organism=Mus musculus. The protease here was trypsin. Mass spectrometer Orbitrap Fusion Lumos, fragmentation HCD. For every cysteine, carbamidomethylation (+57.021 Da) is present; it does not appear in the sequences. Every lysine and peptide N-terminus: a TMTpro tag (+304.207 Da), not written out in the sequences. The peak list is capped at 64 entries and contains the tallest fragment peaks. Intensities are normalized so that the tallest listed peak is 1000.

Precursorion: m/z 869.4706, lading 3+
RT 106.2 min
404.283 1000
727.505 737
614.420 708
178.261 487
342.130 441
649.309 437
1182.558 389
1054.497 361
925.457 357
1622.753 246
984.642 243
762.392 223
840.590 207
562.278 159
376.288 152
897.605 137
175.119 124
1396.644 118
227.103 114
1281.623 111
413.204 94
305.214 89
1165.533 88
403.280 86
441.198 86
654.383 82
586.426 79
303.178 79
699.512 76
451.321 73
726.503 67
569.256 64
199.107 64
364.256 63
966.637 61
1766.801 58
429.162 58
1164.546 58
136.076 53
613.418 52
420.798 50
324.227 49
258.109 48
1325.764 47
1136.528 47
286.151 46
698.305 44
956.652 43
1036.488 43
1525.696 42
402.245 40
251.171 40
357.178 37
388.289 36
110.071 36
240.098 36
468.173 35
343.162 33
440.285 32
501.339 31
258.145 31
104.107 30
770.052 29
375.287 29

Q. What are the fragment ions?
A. 175.119 y1 +R, 303.178 y2 +Q, 402.245 y3 +V, 562.278 y4 +C, 649.309 y5 +S, 762.392 y6 +L, 925.457 y7 +Y, 1054.497 y8 +E, 1182.558 y9 +Q, 1281.623 y10 +V, 1396.644 y11 +D, 1525.696 y12 +E, 1622.753 y13 +P, 1766.801 y15 +GS, 404.283 b1 +V, 501.339 b2 +P, 614.420 b3 +L, 727.505 b4 +I, 840.590 b5 +L, 897.605 b6 +G, 984.642 b7 +S, 1325.764 b10 +PED, 286.151 y2-17, 1036.488 y8-18, 1164.546 y9-18, 1165.533 y9-17, 966.637 b7-18, 376.288 a1, 586.426 a3, 699.512 a4, 956.652 a7, 199.107 int(PE-28), 227.103 int(PE), 240.098 int(QE-18), 258.109 int(QE), 258.145 int(LGS), 324.227 int(PLI), 342.130 int(PED), 343.162 int(DVQ), 357.178 int(VQE), 429.162 int(SPED), 441.198 int(PEDV), 569.256 int(PEDVQ), 698.305 int(PEDVQE), 136.076 imm. Y, 305.214 tag ion

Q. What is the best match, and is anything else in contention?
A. VPLILGSPEDVQEYLSCVQR
Match probability: 99%

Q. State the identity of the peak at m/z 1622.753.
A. m/z 1622.753 is labelled y13, which refers to the last 13 residues (PEDVQEYLSCVQR), charge 1+.

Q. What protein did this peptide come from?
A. Fructose-1,6-bisphosphatase isozyme 2 (Fbp2, P70695), residues 315 to 334.

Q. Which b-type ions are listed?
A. b1, b2, b3, b4, b5, b6, b7 and b10.